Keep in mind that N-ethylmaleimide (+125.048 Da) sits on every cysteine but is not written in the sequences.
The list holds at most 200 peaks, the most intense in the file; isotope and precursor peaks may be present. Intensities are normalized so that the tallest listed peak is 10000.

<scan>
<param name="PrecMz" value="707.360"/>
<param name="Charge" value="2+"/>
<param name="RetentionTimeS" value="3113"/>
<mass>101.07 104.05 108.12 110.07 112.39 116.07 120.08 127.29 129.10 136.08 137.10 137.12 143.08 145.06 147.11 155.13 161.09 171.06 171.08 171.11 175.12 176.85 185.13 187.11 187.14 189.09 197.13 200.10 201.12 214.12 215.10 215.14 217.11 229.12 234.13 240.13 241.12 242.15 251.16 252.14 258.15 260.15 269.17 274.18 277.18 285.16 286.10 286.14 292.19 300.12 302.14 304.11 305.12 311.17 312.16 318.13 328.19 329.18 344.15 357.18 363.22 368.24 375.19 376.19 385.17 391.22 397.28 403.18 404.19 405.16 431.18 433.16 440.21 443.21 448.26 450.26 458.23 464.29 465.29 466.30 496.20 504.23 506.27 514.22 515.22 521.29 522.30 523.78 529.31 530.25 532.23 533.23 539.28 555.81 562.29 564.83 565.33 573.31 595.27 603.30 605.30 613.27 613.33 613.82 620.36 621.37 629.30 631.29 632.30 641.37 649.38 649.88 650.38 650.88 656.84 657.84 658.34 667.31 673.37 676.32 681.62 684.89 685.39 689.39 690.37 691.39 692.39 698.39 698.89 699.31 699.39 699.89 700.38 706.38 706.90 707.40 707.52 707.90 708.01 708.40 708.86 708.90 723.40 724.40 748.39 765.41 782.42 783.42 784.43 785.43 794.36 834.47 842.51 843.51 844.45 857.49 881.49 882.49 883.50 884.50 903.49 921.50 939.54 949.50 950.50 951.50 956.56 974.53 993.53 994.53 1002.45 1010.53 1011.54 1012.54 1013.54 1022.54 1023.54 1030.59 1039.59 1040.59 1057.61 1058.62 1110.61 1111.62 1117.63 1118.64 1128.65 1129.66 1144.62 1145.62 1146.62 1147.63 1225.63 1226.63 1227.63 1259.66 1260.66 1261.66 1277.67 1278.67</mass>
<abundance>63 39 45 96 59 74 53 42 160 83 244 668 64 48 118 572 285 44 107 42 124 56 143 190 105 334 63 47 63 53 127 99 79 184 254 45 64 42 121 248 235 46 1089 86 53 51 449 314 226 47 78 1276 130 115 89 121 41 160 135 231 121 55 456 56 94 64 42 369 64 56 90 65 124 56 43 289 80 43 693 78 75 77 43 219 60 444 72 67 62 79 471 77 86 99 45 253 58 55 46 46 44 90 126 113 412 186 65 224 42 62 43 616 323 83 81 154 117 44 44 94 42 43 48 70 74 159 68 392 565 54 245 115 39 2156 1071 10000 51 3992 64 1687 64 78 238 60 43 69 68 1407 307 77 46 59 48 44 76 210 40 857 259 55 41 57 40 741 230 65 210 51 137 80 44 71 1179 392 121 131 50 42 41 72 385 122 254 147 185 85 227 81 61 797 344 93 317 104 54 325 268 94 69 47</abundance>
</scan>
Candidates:
1. TSDVEVYVASAHK[+8.0142] | 99%
Mods: a heavy SILAC label on K13; Monoisotopic mass: 1412.7027 Da; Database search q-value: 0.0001; Protein's organism: Drosophila melanogaster; Order not fixed by the main ion series: none
Peak labels: 783.42 y7 | 304.11 b3 | 1011.54 y9 | 882.49 y8 | 137.12 y1-18 | 155.13 y1 | 532.23 b5 | 375.19 a4 | 286.10 b3-18 | 521.29 y5 | 620.36 y6 | 1012.54 y9 isotope | 403.18 b4 | 189.09 b2 | 1225.63 y11 | 784.43 y7 isotope | 450.26 y4 | 161.09 a2 | 883.50 y8 isotope | 1110.61 y10 | 258.15 int VAS | 292.19 y2 | 631.29 b6 | 514.22 b5-18 | 187.11 int DV-28 | 621.37 y6 isotope | 229.12 int VE | 329.18 int VASA | 1111.62 y10 isotope | 993.53 y9-18 | 344.15 int DVE | 305.12 b3 isotope | 215.10 int DV | 1013.54 y9 2nd isotope | 363.22 y3 | 171.08 b2-18 | 1226.63 y11 isotope | 555.81 y10^2+ | 110.07 immonium H | 385.17 b4-18 | 431.18 int SDVE | 274.18 y2-18 | 136.08 immonium Y | 656.84 y12^2+ | 994.53 y9-18 isotope | 302.14 int SDV | 504.23 a5 | 785.43 y7 2nd isotope | 533.23 b5 isotope | 522.30 y5 isotope | 765.41 y7-18 | 404.19 b4 isotope | 201.12 int VE-28 | 515.22 b5-18 isotope | 443.21 int DVEV | 376.19 a4 isotope | 884.50 y8 2nd isotope | 1227.63 y11 2nd isotope | 603.30 a6 | 794.36 b7 | 240.13 int VAS-18 | 506.27 y9^2+ | 632.30 b6 isotope | 171.11 int VA | 328.19 int VEV

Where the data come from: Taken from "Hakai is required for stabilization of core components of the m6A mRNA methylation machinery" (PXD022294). This sample is of Drosophila melanogaster origin. The digest was prepared with trypsin. Mass spectrometer Q Exactive Plus, fragmentation HCD.